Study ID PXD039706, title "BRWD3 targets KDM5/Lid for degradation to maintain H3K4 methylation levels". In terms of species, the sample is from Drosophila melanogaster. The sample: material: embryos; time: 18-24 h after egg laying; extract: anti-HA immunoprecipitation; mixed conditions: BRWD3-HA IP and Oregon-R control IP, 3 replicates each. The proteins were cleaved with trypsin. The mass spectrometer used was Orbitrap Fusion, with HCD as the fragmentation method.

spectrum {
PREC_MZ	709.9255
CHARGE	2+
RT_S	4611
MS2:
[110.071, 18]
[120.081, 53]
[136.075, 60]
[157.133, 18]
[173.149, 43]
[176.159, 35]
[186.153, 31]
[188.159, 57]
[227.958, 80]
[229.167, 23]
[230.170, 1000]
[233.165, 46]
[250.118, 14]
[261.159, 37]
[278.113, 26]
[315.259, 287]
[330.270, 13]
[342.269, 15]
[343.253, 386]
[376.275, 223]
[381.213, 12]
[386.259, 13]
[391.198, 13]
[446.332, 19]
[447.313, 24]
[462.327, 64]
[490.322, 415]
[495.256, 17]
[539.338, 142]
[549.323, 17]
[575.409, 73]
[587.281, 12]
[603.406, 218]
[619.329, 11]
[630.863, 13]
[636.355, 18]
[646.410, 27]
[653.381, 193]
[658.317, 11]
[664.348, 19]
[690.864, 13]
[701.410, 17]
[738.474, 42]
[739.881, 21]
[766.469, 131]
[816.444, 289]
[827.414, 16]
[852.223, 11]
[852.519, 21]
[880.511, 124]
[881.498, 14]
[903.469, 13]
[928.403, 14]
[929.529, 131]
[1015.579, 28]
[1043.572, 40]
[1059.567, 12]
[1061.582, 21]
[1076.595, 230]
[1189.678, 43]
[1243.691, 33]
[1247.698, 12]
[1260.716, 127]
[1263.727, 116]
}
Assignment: (+229.16)-IFIYNYK(+229.16)
Estimated probability: 99%
Next best: none close
Mass error: -0.8 ppm | Intensity explained: 82% | Source protein: DE-cadherin (shg, Q24298) | Location: 843-849 | Protein's organism: Drosophila melanogaster | Precursor neutral mass: 1417.836 Da | Order not shown by the fragments: none
Labelled peaks: 230.17 cleaved tag | 490.32 b2 | 343.25 b1 | 816.44 y4 | 315.26 a1 | 1076.60 y6 | 376.28 y1 | 603.41 b3 | 653.38 y3 | 539.34 y2 | 766.47 b4 | 929.53 y5 | 880.51 b5 | 575.41 a3 | 462.33 a2 | 136.08 immonium Y | 120.08 immonium F | 233.17 FI-28 internal | 738.47 a4 | 1043.57 b6 | 261.16 FI internal | 1015.58 a6 | 278.11 YN internal | 852.52 a5 | 636.36 y3-17 | 701.41 p-17^2 | 250.12 YN-28 internal | 391.20 IYN internal | 1059.57 y6-17